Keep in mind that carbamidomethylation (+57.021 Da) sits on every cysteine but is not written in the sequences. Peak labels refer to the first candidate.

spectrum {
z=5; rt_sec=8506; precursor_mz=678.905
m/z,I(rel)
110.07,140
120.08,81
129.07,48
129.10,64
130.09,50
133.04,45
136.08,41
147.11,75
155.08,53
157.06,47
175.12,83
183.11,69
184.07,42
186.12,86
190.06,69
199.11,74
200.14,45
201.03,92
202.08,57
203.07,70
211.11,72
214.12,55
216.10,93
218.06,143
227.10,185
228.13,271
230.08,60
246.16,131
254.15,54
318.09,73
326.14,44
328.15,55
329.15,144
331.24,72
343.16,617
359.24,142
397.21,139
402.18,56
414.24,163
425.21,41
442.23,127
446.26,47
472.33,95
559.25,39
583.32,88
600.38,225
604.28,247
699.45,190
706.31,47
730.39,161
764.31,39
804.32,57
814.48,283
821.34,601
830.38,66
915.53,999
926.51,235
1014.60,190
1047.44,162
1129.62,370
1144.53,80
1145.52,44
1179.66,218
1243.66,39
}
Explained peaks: 147.11 [y1], 331.24 [y3], 446.26 [y4], 583.32 [y5], 730.39 [y6], 926.51 [y8], 1179.66 [y11], 218.06 [b2], 559.25 [b5], 706.31 [b6], 821.34 [b7], 1047.44 [b9], 129.10 [y1-H2O], 130.09 [y1-NH3], 190.06 [a2], 254.15 [int(PGV)], 318.09 [int(SDD)], 328.15 [int(PET)], 402.18 [int(TYH)], 110.07 [imm H], 120.08 [imm F], 133.04 [imm C(cam)], 136.08 [imm Y]
Peptide call: GCGQRFDPETNSDDACTYHPGVPVFHDALK, probability 90%
Modified residues: only the fixed ones
Chemical formula: C145H212N42O49S2
Monoisotopic mass: 3389.4830 Da
Bonds covered: 12 of 29
Taxon: Homo sapiens

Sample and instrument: The analysed material came from Homo sapiens. The sample: strain: HEK293T; material: cells; method: Q Exactive, data-dependent MS/MS. Enzyme: trypsin. Fragmentation type: HCD.